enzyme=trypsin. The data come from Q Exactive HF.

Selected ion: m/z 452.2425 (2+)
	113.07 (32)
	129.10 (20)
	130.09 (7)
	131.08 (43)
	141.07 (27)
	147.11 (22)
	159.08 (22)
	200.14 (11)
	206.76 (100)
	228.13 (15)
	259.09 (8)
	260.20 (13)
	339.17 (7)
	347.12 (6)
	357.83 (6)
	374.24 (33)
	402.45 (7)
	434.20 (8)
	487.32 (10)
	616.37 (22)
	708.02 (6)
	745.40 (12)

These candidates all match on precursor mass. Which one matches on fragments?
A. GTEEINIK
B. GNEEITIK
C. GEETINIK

A; GTEEINIK.

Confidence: 99%
Ions assigned:
mz,ion
129.10,y1-H2O
130.09,y1-NH3
131.08,a2
141.07,b2-H2O
147.11,y1
159.08,b2
200.14,internal IN-CO
228.13,internal IN
259.09,internal EE
260.20,y2
374.24,y3
487.32,y4
616.37,y5
745.40,y6